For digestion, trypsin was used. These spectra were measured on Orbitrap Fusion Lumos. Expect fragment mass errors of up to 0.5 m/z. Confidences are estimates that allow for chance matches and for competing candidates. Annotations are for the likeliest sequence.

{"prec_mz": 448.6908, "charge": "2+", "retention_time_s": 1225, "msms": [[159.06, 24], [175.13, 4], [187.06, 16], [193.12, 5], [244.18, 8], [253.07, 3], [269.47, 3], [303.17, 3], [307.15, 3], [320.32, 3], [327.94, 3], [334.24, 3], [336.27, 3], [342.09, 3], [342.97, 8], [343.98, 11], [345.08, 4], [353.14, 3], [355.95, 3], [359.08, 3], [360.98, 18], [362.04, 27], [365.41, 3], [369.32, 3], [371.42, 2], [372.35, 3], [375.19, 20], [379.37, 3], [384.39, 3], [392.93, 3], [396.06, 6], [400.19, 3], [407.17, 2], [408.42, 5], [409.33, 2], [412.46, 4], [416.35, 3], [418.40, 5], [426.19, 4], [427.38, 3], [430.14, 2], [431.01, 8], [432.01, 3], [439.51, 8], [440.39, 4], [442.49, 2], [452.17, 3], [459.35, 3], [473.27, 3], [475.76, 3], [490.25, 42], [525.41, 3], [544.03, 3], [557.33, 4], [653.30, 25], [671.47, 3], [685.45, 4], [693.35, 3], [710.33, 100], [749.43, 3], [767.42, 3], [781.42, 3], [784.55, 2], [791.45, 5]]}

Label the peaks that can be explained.
| m/z | ion |
|---|---|
| 159.06 | a2 |
| 175.13 | y1 |
| 187.06 | b2 |
| 244.18 | b3 |
| 375.19 | y3 |
| 407.17 | b4 |
| 439.51 | precursor-H2O++ |
| 490.25 | y4 |
| 653.30 | y5 |
| 710.33 | y6 |
| 781.42 | y7 |

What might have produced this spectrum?
DAGYDAER
Match confidence: 0.99

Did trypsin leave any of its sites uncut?
Zero.